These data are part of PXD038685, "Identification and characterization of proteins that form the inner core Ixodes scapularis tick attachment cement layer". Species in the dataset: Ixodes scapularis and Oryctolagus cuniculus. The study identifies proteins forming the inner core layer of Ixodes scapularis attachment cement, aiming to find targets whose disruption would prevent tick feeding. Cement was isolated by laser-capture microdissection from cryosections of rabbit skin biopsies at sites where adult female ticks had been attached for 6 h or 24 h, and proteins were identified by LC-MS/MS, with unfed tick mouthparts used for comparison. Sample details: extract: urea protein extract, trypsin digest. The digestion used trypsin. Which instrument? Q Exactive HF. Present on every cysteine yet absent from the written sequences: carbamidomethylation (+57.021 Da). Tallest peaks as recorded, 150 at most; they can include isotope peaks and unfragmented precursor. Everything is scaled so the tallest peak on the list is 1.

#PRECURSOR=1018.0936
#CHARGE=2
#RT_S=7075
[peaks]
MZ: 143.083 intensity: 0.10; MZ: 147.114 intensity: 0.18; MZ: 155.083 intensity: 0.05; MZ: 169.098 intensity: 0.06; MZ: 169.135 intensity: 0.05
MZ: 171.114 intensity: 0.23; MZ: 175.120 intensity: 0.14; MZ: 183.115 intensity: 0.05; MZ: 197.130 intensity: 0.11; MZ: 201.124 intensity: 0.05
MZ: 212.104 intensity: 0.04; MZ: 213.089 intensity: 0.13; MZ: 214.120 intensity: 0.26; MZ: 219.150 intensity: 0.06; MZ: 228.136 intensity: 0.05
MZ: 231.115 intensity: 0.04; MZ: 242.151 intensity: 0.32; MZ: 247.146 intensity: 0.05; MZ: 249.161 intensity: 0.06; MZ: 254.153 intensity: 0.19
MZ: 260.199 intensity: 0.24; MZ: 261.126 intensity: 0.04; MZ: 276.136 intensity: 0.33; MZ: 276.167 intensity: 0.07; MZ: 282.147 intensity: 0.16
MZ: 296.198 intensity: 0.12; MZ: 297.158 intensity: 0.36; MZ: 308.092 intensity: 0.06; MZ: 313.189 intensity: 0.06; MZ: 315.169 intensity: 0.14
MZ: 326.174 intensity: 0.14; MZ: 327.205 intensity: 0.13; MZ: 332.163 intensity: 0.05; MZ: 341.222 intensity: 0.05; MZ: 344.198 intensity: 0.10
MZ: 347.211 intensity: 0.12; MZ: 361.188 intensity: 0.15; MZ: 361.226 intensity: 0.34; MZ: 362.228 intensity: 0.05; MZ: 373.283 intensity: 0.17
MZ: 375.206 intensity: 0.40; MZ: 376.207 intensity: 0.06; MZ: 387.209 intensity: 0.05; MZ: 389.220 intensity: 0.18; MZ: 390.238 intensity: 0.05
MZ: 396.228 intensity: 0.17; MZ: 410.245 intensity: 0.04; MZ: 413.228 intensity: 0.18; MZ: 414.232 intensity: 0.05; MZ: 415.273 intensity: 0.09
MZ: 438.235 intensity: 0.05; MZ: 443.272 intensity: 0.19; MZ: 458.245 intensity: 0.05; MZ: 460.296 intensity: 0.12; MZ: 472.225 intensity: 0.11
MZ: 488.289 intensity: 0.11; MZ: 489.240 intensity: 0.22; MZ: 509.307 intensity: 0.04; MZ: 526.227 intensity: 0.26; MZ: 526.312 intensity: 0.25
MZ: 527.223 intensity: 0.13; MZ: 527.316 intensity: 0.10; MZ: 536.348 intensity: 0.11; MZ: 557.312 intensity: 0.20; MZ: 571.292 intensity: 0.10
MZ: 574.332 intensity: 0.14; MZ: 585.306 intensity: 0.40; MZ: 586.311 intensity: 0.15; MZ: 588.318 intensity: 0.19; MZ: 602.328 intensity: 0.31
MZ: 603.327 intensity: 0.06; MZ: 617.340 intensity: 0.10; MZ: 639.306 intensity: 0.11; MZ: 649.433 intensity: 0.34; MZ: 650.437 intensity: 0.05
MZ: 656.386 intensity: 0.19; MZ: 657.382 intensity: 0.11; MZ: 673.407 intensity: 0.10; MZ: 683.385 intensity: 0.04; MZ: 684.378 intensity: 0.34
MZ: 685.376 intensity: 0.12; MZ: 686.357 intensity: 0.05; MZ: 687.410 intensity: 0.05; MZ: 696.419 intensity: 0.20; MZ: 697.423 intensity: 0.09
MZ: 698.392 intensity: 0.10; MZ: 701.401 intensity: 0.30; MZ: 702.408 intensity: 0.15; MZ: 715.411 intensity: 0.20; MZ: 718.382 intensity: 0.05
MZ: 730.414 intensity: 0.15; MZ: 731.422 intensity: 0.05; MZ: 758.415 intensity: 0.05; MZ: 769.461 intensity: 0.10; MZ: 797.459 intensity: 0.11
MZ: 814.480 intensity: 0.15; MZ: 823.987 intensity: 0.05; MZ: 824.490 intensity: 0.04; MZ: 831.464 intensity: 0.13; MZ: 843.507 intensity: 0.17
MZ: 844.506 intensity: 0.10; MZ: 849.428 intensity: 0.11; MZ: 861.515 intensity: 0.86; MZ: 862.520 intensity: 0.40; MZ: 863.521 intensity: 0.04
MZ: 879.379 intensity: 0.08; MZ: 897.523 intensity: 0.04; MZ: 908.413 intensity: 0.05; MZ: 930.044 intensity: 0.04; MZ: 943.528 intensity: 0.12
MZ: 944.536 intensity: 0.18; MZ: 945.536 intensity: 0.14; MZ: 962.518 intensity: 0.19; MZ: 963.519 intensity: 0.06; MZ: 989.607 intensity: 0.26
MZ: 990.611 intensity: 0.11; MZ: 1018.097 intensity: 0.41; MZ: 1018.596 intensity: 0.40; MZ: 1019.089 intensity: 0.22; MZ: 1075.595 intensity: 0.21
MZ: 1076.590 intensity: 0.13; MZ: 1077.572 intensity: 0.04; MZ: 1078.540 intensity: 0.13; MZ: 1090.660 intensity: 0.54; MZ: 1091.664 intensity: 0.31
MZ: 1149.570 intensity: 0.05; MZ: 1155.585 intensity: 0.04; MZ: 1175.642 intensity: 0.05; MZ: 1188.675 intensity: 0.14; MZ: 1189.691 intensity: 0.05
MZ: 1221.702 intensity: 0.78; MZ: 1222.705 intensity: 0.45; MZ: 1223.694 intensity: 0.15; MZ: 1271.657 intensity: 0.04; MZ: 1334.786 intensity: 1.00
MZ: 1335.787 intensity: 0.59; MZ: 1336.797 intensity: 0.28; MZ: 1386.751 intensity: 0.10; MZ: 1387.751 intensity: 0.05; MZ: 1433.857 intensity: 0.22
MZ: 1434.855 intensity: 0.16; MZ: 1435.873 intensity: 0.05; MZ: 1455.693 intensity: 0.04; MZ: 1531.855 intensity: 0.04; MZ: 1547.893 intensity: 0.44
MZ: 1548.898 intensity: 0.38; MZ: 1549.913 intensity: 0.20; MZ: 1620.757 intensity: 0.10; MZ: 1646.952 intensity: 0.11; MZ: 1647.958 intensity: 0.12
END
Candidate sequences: {"IGAFVNVLMTKPDLYLLK": "99%"}
Modifications: none | Molecular formula: C97H159N21O24S | Calculated mass: 2034.1588 Da | Mass error: +6.8 ppm | Share of listed intensity explained: 65% | Measured neutral mass: 2034.173 Da
Peak labels:
147.114  y_1+
171.114  b_2+
213.089  PD internal
214.120  VN internal
219.150  FV-CO internal
242.151  b_3+
247.146  FV internal
260.199  y_2+
276.136  GAF internal
313.189  VNV internal
326.174  PDL internal
327.205  NVL internal
361.188  FVN internal
361.226  a_4+
362.228  a_4+ isotope
373.283  y_3+
375.206  GAFV internal
376.207  GAFV internal isotope
389.220  b_4+
390.238  LYL internal
458.245  NVLM internal
460.296  a_5+
488.289  b_5+
489.240  PDLY internal
536.348  y_4+
585.306  b_6-NH3+
586.311  b_6-NH3+ isotope
602.328  b_6+
603.327  b_6+ isotope
649.433  y_5+
650.437  y_5+ isotope
673.407  a_7+
683.385  b_7-H2O+
684.378  b_7-NH3+
685.376  b_7-NH3+ isotope
701.401  b_7+
702.408  b_7+ isotope
715.411  PDLYLL internal
797.459  b_8-NH3+
814.480  b_8+
823.987  y_14++
824.490  y_14++ isotope
843.507  y_7-H2O+
844.506  y_7-H2O+ isotope
861.515  y_7+
862.520  y_7+ isotope
863.521  y_7+ 2nd isotope
897.523  y_15++
989.607  y_8+
990.611  y_8+ isotope
1018.097  parent++
1018.596  parent++ isotope
1019.089  parent++ 2nd isotope
1090.660  y_9+
1091.664  y_9+ isotope
1221.702  y_10+
1222.705  y_10+ isotope
1334.786  y_11+
1335.787  y_11+ isotope
1336.797  y_11+ 2nd isotope
1386.751  b_13+
1387.751  b_13+ isotope
1433.857  y_12+
1434.855  y_12+ isotope
1547.893  y_13+
1548.898  y_13+ isotope
1549.913  y_13+ 2nd isotope
1646.952  y_14+
1647.958  y_14+ isotope